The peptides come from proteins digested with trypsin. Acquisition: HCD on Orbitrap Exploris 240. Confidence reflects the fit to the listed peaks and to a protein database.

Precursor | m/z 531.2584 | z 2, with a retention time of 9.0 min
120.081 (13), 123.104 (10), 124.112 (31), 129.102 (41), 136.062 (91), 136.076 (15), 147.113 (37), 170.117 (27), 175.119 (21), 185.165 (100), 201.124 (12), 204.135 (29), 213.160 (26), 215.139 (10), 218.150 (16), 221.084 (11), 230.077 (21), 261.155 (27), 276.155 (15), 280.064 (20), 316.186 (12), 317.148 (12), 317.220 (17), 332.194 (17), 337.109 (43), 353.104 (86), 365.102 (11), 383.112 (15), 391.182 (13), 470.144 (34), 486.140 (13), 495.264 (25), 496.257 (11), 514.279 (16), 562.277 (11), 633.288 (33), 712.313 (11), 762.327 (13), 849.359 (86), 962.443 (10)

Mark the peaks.
y1-H2O = 129.102 | y1 = 147.113 | a2 = 185.165 | b2 = 213.160 | y2 = 276.155 | y6(2+) = 317.148 | y3 = 391.182 | y6 = 633.288 | y7 = 762.327 | y8 = 849.359 | y9 = 962.443

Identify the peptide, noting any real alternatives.
VLSEGNADEK
Estimated probability: 99%

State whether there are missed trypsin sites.
No site was missed.

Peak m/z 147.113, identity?
m/z 147.113 is y1: the last residue (K), charge 1+.